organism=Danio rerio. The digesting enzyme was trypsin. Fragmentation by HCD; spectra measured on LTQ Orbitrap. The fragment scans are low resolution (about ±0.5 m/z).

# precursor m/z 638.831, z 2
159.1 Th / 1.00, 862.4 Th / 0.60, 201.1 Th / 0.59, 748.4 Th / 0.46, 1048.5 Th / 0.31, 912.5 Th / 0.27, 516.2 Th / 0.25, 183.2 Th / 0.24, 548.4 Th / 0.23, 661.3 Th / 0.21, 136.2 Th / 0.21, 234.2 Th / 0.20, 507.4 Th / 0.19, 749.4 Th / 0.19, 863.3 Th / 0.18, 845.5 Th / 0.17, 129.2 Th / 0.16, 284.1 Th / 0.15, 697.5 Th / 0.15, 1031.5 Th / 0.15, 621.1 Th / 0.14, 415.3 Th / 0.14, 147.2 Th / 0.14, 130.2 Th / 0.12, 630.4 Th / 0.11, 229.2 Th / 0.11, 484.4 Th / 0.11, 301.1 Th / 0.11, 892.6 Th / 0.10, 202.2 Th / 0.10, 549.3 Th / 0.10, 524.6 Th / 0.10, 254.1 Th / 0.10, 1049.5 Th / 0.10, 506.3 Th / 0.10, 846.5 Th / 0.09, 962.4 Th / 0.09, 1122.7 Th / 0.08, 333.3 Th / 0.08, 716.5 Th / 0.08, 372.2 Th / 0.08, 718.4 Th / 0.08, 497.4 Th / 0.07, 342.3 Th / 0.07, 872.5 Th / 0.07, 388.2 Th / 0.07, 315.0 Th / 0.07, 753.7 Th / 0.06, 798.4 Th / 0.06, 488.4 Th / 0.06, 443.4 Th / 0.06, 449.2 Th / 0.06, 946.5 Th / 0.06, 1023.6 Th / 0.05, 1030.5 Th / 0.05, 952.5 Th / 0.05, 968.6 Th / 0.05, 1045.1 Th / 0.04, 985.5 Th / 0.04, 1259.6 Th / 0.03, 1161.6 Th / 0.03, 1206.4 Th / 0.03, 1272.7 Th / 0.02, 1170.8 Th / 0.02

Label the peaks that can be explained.
147.2: y1 +K; 234.2: y2 +S; 333.3: y3 +V; 548.4: y5 +SQ; 661.3: y6 +L; 748.4: y7 +S; 862.4: y8 +N; 1048.5: y9 +W; 1161.6: y10 +L; 229.2: b2 +DL; 415.3: b3 +W; 129.2: y1-H2O; 443.4: y4-H2O; 845.5: y8-NH3; 1030.5: y9-H2O; 1031.5: y9-NH3; 798.4: b7-H2O; 201.1: a2; 159.1: imm. W; 549.3: y5 isotope; 749.4: y7 isotope; 846.5: y8-NH3 isotope; 863.3: y8 isotope; 1049.5: y9 isotope

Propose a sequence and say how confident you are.
DLWNSLSQVSK 99%

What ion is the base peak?
What appears at m/z 159.1 is imm. W, namely the immonium ion of tryptophan.

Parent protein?
Leucyl-cystinyl aminopeptidase (lnpep, A0A2R8QBK0), residues 591 to 601.

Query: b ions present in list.
b2 and b3.

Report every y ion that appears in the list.
y1, y2, y3, y5, y6, y7, y8, y9 and y10.